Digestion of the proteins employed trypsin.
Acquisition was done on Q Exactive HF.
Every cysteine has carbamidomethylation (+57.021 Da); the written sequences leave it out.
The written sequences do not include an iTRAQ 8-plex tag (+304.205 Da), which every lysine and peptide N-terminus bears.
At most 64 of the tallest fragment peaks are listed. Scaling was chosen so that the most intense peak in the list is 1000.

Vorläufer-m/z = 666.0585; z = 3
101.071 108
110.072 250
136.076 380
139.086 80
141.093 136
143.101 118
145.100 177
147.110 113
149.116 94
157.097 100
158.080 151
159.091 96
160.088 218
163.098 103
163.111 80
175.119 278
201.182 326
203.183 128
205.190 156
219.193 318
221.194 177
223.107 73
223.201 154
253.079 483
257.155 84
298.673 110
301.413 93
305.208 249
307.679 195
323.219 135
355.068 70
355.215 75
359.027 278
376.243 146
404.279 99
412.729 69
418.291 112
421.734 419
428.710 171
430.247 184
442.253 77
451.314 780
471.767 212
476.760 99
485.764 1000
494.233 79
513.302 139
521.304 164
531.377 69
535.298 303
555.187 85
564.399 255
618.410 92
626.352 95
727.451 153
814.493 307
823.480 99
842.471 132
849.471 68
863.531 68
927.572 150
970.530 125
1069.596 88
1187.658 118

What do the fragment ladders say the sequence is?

For precursor m/z 666.0585 and charge 3+: neutral mass 1995.154 Da.

y ladder from the C-terminus, baseline water + proton = 19.018:
y1 451.314: +432.296 = K(+304.21)
y2 564.399: +113.085 = L/I
y4 814.493: +250.094 = maybe S + Y; order not shown
y5 927.572: +113.079 = L/I
Whole peptide (MH+) minus the last y ion: 1068.59 = a gap of unknown composition

The b series goes from the N-terminus, and its starting value is a proton (1.007):
b1 376.243: +375.236 = A with the terminal +304.21
b2 513.302: +137.059 = H
b4 727.451: +214.149 = maybe L/I + T; order not shown
b5 842.471: +115.020 = D
b6 970.530: +128.059 = Q
b7 1069.596: +99.066 = V

From these steps alone: AH[214.149 Da]DQVL[250.094 Da]LK. Mass does not tell L from I, so L stands for either.

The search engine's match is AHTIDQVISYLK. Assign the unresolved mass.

TI accounts for the 214.149 gap (calc. 214.132).
SY accounts for the 250.094 gap (calc. 250.095).
Whole peptide: calculated 1995.161 Da, measured 1995.154.

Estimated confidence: very high
Ions assigned: y1 = 451.314; y2 = 564.399; y4 = 814.493; y5 = 927.572; b1 = 376.243; b2 = 513.302; b2(2+) = 257.155; b3(2+) = 307.679; b4 = 727.451; b5 = 842.471; b5(2+) = 421.734; b6 = 970.530; b6(2+) = 485.764; b7 = 1069.596; b7(2+) = 535.298; b3-H2O(2+) = 298.673; b4-H2O(2+) = 355.215; b5-H2O(2+) = 412.729; b6-H2O(2+) = 476.760; b9-H2O(2+) = 626.352; imm(Q) = 101.071; imm(H) = 110.072; imm(Y) = 136.076